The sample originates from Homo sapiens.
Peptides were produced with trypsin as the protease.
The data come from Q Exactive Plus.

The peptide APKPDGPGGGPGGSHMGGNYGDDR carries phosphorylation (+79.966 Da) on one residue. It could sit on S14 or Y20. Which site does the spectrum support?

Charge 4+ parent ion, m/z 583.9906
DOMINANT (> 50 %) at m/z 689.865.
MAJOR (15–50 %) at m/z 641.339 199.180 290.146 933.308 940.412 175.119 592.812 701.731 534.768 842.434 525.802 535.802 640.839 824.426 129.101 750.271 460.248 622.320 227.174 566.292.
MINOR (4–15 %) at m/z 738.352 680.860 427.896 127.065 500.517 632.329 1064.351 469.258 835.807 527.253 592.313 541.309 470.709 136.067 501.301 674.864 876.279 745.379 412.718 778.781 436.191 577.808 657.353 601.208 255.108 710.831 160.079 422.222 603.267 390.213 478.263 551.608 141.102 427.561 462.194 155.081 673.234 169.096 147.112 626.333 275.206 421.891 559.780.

The modified residue is Y20: APKPDGPGGGPGGSHMGGNY[Phospho]GDDR. Agreement with y7 at 876.279, y8 at 933.308 and y9 at 1064.351 is found for Y20 but not for S14.

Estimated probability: 99%
Identified fragments: 141.102 [a2], 169.096 [b2], 175.119 [y1], 290.146 [y2], 436.191 [int PGGSH], 462.194 [y4], 500.517 [y14^3], 566.292 [b6], 601.208 [y10^2], 673.234 [y12^2], 750.271 [y14^2], 778.781 [y15^2], 835.807 [y17^2], 876.279 [y7], 933.308 [y8], 1064.351 [y9]